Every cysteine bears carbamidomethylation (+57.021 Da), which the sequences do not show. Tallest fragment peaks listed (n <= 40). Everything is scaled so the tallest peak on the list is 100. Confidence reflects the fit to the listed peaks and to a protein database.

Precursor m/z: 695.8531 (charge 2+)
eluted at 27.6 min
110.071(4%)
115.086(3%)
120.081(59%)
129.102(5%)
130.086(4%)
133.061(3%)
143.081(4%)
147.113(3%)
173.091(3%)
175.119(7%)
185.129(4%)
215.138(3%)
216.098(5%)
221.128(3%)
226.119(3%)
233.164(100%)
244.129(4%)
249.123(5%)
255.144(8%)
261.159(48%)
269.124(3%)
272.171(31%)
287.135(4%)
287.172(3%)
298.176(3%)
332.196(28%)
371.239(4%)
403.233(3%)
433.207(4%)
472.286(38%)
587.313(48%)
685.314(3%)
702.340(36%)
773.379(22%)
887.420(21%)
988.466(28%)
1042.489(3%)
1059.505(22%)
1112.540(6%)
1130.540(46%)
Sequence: FIAATNAN(deam)DTVPR
Match confidence: very high
Calculated monoisotopic mass: 1389.6888 Da; Precursor error: +2.0 ppm; Intensity explained: 93%; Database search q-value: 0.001
Marked peaks: 115.086 internal AA-CO; 120.081 immonium F; 143.081 internal AA; 173.091 internal AT; 175.119 y1; 185.129 internal IA; 216.098 internal TN; 226.119 internal AAT-H2O; 233.164 a2; 244.129 internal AAT; 255.144 y2-NH3; 261.159 b2; 269.124 internal ATN-H2O; 272.171 y2; 287.135 internal ATN; 298.176 internal TVP; 332.196 b3; 371.239 y3; 403.233 b4; 472.286 y4; 587.313 y5; 685.314 y6-NH3; 702.340 y6; 773.379 y7; 887.420 y8; 988.466 y9; 1059.505 y10; 1130.540 y11

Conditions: The digesting enzyme was trypsin. Tandem mass spectra were obtained on Q Exactive by means of HCD fragmentation.